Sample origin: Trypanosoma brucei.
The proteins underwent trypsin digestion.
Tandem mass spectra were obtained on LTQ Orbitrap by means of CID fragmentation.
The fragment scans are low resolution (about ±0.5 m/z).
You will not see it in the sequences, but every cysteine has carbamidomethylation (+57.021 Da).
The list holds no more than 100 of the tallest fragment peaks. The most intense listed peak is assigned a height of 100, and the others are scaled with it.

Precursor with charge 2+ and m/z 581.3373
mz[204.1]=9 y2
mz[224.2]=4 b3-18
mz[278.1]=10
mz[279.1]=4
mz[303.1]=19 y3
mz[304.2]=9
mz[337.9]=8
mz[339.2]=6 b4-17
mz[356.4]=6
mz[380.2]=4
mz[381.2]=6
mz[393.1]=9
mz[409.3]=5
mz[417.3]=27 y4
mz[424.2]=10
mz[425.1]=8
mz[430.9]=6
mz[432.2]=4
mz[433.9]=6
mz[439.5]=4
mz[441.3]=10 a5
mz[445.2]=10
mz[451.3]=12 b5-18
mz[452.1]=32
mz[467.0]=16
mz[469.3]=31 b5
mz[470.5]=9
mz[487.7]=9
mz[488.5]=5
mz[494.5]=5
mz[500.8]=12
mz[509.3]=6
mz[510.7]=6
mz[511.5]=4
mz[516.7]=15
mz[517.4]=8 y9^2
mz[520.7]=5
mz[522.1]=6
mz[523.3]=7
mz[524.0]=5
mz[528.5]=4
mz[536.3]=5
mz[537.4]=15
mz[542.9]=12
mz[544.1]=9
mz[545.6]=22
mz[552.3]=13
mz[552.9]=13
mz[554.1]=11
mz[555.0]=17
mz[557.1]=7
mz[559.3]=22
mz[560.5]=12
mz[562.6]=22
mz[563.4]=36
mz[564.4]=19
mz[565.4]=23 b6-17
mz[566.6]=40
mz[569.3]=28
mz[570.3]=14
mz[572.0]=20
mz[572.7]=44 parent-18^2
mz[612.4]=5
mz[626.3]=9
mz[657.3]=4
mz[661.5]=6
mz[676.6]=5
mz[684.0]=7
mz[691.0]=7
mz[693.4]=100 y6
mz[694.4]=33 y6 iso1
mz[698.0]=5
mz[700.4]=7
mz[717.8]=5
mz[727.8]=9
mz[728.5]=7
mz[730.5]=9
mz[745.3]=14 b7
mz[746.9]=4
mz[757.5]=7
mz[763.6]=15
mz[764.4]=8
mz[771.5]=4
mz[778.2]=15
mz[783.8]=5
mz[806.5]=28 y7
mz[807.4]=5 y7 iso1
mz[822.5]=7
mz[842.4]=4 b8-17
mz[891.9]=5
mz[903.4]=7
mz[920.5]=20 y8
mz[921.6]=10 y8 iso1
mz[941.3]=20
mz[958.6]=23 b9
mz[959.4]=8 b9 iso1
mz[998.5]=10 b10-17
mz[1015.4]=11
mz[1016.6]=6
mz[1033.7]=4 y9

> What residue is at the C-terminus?
Lysine (K).

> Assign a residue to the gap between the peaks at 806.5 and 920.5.
For a gap of 114.0, the match is asparagine (N), with residue mass 114.0.

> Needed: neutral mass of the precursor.
The m/z less the proton mass (1.00728), all multiplied by 2, is 1160.660 Da.

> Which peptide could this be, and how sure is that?
AGLNLIYNVGK, confident, 99%

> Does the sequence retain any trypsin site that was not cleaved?
Missed cleavages: none.

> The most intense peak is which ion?
m/z 693.4 is labelled y6, which refers to the last 6 residues (IYNVGK), charge 1+.